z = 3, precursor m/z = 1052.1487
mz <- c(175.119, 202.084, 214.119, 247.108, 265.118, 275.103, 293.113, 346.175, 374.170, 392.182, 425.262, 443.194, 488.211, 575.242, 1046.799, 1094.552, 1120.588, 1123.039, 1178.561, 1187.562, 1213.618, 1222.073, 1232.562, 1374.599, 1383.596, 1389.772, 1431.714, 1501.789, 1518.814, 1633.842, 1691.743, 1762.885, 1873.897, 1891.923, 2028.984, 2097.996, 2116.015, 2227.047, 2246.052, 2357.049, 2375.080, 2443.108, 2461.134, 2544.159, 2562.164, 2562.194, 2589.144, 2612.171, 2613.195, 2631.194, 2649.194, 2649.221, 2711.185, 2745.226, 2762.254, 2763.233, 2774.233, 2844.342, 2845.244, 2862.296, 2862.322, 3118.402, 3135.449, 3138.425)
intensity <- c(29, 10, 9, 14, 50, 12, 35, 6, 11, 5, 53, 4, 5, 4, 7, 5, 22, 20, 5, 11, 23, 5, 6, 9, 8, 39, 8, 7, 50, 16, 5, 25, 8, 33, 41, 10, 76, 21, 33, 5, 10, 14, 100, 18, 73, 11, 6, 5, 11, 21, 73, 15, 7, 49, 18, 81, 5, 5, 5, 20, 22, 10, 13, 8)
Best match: EYVNSTSEESHEEDEIRPVQQQDLHR (confident)
PTMs: none
Elemental formula: C130H200N40O52
Monoisotopic mass: 3153.4235 Da
Precursor mass error: +0.2 ppm
Bond coverage: 17 of 25
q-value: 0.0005
Measured neutral mass: 3153.424 Da
Stretches of unproven order: E1-Y2, I16-R17, P18-D23, L24-H25
Peak annotations: 175.119 y1 | 202.084 NS internal | 214.119 VN internal | 265.118 a2 | 275.103 b2-H2O | 293.113 b2 | 374.170 b3-H2O | 392.182 b3 | 425.262 y3 | 488.211 b4-H2O | 575.242 b5-H2O | 1120.588 y9 | 1123.039 y18++ | 1187.562 y19++ | 1222.073 y20-H2O++ | 1389.772 y11 | 1501.789 y12-NH3 | 1518.814 y12 | 1633.842 y13 | 1762.885 y14 | 1891.923 y15 | 2028.984 y16 | 2097.996 y17-H2O | 2116.015 y17 | 2227.047 y18-H2O | 2443.108 y20-H2O | 2461.134 y20 | 2544.159 y21-H2O | 2562.194 y21 | 2631.194 y22-H2O | 2649.221 y22 | 2745.226 y23-H2O | 2862.322 y24

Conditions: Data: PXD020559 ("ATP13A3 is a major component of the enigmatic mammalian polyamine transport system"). Biological source: Cricetulus griseus. Recorded for this sample: strain: CHO cells; material: cells; extract: membrane fraction. Proteins were proteolysed with trypsin. The measurements were made on Q Exactive HF. Charge deconvolution was applied to those fragments whose charge was readable.